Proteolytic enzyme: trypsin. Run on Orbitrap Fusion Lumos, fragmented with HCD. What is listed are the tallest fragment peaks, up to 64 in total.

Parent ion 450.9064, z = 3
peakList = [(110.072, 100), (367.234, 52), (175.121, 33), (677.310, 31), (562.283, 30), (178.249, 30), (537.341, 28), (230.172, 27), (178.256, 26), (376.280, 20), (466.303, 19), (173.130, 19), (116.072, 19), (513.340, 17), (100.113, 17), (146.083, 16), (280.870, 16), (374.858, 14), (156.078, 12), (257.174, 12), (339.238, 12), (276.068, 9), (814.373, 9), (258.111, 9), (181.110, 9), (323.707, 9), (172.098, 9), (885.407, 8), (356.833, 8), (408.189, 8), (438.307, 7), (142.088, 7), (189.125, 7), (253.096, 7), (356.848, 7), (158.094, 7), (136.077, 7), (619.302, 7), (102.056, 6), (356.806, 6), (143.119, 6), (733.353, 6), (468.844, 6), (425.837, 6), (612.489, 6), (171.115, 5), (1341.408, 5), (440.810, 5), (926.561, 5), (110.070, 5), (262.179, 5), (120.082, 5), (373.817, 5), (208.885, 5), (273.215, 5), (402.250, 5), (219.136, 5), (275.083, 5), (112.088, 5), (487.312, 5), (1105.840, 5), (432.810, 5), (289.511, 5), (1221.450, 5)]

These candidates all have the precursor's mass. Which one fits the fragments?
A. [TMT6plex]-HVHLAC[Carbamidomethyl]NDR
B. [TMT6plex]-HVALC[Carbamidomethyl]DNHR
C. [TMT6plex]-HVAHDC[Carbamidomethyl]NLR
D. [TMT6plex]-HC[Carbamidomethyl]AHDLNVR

C, i.e. [TMT6plex]-HVAHDC[Carbamidomethyl]NLR. Match counts for b and y ions: 4 for A, 6 for B, 9 for C and 2 for D.

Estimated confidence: 99%
What each peak is:
imm(H)	110.072
imm(R-NH3)	112.088
int(VA-CO)	143.119
y1-NH3	158.094
int(VA)	171.115
y1	175.121
cleaved tag	230.172
int(HD)	253.096
int(C[Carbamidomethyl]N)	275.083
int(DC[Carbamidomethyl])	276.068
a1	339.238
b1	367.234
y3	402.250
a2	438.307
b2	466.303
b3	537.341
y4	562.283
y5	677.310
y6	814.373
y7	885.407